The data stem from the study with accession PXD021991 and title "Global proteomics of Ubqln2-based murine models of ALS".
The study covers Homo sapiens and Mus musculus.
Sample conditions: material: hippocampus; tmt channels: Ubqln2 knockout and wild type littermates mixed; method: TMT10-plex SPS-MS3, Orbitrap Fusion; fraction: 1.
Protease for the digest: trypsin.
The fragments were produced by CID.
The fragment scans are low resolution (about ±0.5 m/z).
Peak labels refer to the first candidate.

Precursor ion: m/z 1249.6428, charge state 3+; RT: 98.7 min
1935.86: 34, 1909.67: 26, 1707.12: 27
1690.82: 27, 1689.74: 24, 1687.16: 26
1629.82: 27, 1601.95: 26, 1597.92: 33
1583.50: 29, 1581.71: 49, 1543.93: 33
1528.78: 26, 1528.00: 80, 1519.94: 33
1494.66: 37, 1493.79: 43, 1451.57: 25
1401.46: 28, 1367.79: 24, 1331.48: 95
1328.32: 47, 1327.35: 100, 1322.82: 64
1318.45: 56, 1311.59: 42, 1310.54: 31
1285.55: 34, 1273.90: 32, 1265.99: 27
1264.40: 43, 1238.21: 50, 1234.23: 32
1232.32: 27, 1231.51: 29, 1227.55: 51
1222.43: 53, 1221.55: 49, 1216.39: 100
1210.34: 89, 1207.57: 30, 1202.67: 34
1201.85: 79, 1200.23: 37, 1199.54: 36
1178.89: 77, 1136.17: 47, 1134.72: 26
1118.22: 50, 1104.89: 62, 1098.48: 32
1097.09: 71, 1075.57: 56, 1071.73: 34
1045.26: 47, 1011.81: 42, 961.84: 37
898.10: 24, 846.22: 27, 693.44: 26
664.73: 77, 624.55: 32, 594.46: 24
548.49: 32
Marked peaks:
846.22,y6
1216.39,y9 +LQE
1331.48,y10 +D
1210.34,y20++
1273.90,y21++ +Q
1528.00,y26++
1098.48,b8
1327.35,b10 +TQ
1265.99,b21++
1583.50,y27-H2O++ or y27-NH3++
1328.32,b10 iso1
Candidate: [+229.1629]-FEGEPATHTQPGVQLQSNTYDLQESNVGLK[+229.1629] picked at isotope +1 - tentative, 40%